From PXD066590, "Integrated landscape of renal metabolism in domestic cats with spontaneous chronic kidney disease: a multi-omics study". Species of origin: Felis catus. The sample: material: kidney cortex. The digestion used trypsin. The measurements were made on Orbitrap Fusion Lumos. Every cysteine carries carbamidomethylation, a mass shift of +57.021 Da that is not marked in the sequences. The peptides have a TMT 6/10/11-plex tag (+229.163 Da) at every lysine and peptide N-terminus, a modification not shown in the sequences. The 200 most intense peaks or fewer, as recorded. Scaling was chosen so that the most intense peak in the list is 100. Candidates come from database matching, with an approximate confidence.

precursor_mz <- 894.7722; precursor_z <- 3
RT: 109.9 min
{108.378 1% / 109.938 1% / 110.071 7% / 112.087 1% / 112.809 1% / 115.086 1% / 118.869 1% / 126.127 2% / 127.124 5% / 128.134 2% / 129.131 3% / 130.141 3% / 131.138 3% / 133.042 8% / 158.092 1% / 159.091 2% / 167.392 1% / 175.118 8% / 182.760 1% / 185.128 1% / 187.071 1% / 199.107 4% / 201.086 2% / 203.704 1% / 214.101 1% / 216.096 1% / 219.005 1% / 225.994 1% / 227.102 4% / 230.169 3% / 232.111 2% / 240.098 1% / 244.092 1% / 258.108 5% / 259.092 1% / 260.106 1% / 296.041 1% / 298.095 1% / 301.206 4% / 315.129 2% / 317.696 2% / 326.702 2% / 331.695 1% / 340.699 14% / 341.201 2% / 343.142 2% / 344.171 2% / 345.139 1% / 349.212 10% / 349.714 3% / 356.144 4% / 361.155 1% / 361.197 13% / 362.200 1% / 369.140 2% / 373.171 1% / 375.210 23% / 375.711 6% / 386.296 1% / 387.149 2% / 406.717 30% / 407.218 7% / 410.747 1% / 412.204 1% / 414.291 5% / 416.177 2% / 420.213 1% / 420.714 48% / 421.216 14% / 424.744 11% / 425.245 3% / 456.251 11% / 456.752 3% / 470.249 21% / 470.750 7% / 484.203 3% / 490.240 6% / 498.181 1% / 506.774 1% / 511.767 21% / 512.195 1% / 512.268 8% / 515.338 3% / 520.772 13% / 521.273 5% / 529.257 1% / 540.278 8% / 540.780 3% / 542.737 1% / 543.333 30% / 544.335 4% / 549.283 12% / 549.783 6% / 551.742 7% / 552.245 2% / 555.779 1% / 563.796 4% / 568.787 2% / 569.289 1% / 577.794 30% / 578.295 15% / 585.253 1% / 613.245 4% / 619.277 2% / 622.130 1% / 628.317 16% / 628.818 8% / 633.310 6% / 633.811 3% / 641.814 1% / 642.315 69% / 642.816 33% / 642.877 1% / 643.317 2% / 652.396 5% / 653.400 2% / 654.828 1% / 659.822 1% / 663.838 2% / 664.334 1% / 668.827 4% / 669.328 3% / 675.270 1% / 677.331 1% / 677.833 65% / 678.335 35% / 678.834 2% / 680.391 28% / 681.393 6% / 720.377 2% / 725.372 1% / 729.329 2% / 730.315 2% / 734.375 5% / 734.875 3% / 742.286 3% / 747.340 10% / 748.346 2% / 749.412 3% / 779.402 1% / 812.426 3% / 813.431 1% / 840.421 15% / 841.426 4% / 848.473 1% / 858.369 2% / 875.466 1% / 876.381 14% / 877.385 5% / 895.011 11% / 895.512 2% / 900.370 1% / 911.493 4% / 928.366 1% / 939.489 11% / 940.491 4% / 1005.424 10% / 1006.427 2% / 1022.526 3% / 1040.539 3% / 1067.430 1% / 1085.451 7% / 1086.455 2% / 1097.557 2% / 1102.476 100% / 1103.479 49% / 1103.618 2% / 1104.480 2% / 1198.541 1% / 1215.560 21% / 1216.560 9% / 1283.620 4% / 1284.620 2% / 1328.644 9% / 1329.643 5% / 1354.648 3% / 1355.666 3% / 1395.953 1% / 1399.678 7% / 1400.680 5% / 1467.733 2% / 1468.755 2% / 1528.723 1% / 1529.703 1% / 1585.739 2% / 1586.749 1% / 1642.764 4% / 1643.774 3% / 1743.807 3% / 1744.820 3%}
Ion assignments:
y1 +R 175.118
y2 +W 361.197
y3 +E 490.240
y4 +E 619.277
y5 +Q 747.340
y6 +E 876.381
y7 +E 1005.424
y8 +P 1102.476
y8 2+ 551.742
y9 +L 1215.560
y10 +L 1328.644
y11 +A 1399.678
y12 +E 1528.723
y13 +G 1585.739
y14 +G 1642.764
y15 +T 1743.807
b1 +A 301.206
b2 +L 414.291
b3 +E 543.333
b4 +H 680.391
b4 2+ 340.699
b5 +C 840.421
b5 2+ 420.714
b6 +V 939.489
b6 2+ 470.249
b7 +T 1040.539
b7 2+ 520.772
b8 +G 1097.557
b8 2+ 549.283
b9 2+ +G 577.794
b10 +E 1283.620
b10 2+ 642.315
b11 +A 1354.648
b11 2+ 677.833
b12 +L 1467.733
b12 2+ 734.375
y1-NH3 158.092
y2-NH3 344.171
y5-H2O 729.329
y5-NH3 730.315
y6-H2O 858.369
y8-NH3 1085.451
y8-H2O 2+ 542.737
y9-NH3 1198.541
b4-H2O 2+ 331.695
b7-H2O 1022.526
b7-H2O 2+ 511.767
b8-H2O 2+ 540.278
b9-H2O 2+ 568.787
b10-H2O 2+ 633.310
b11-H2O 2+ 668.827
b12-H2O 2+ 725.372
a2 386.296
a3 515.338
a4 652.396
a5 812.426
a6 911.493
AL internal 185.128
GE internal 187.071
PE-CO internal 199.107
EA internal 201.086
TGG internal 216.096
PE internal 227.102
CV-CO internal 232.111
EQ-H2O internal 240.098
GGE internal 244.092
EQ internal 258.108
EE internal 259.092
CV internal 260.106
HC internal 298.095
GGEA internal 315.129
CVT-H2O internal 343.142
TGGE internal 345.139
PEE internal 356.144
CVT internal 361.155
EEQ-H2O internal 369.140
EEQ internal 387.149
PEEQ internal 484.203
PEEQE internal 613.245
PEEQEE internal 742.286
imm H 110.071
imm R-NH3 112.087
imm C(cam) 133.042
imm W 159.091
whole tag 230.169
tag reporter 126.127
tag reporter 127.124
tag reporter 128.134
tag reporter 129.131
tag reporter 130.141
tag reporter 131.138
b4 2+ iso1 341.201
y2 iso1 362.200
b5 2+ iso1 421.216
b6 2+ iso1 470.750
b7-H2O 2+ iso1 512.268
b7 2+ iso1 521.273
b8-H2O 2+ iso1 540.780
b3 iso1 544.335
b8 2+ iso1 549.783
y8 2+ iso1 552.245
b9-H2O 2+ iso1 569.289
b9 2+ iso1 578.295
b10-H2O 2+ iso1 633.811
b10 2+ iso1 642.816
b10 2+ iso2 643.317
a4 iso1 653.400
b11-H2O 2+ iso1 669.328
b11 2+ iso1 678.335
b11 2+ iso2 678.834
b4 iso1 681.393
b12 2+ iso1 734.875
y5 iso1 748.346
a5 iso1 813.431
b5 iso1 841.426
y6 iso1 877.385
b6 iso1 940.491
y7 iso1 1006.427
y8-NH3 iso1 1086.455
y8 iso1 1103.479
y8 iso2 1104.480
y9 iso1 1216.560
b10 iso1 1284.620
y10 iso1 1329.643
y11 iso1 1400.680
y13 iso1 1586.749
y14 iso1 1643.774
y15 iso1 1744.820
Top hit: ALEHCVTGGEALLPEEQEEWR
Est. probability: 0.99
Alternative assignments: none
Molecular formula: C113[13C]4H181N30[15N]O39S | Calculated monoisotopic mass: 2681.2958 Da | Matched intensity: 83% | Bonds covered: 20 of 20 | Protein: medium-chain acyl-CoA ligase (ACSM1, A0ABI7Z394) | Protein positions: 336-356 | Species: Felis catus | Observed mass: 2681.295 Da | Termini: one end was not made by the enzyme | Order not fixed by the main ion series: none